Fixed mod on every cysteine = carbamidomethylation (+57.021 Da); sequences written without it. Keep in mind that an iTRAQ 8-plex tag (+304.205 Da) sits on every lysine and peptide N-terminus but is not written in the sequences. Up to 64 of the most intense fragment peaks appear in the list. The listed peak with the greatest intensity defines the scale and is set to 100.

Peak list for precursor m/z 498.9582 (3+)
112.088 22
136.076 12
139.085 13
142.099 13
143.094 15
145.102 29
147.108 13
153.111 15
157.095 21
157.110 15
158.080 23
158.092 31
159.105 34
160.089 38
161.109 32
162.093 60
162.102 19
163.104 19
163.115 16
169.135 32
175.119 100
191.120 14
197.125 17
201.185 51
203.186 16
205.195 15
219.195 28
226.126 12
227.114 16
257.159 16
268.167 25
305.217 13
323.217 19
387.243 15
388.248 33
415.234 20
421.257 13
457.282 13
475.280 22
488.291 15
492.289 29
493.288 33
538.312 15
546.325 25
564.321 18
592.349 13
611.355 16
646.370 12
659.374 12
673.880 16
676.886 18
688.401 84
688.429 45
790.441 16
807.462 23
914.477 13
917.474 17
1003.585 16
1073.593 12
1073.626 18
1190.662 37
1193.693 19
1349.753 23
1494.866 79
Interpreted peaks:
y1 +R 175.119
y3 +FV 421.257
y4 +A 492.289
y6 +PV 688.401
b2 +TS 493.288
b3 +A 564.321
b5 +SR 807.462
b7 +PV 1003.585
b9++ +AF 611.355
y1-NH3 158.092
y2-NH3 257.159
b2-H2O 475.280
b3-H2O 546.325
b5-NH3 790.441
p 1494.866
int(PVA) 268.167
int(PVAF) 415.234
imm. R-NH3 112.088
Candidate: TSASRPVAFVR (99%)
Formula: C59[13C]7H111N20[15N]O18
Calculated mass: 1493.8621 Da
Intensity explained: 38%
Protein match: SRA stem-loop interacting RNA binding protein (SLIRP, A0ABI7XXQ1)
Residues: 14-24
Taxon: Felis catus
Neutral mass: 1493.853 Da
Order not fixed by the main ion series: T1-S2, S4-R5, P6-V7

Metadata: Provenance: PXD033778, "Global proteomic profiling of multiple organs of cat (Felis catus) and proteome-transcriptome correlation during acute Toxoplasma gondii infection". Source species: Felis catus. Conditions of this sample: time: 7 days post-infection. Protein digestion was performed with trypsin. Recorded on TripleTOF 5600.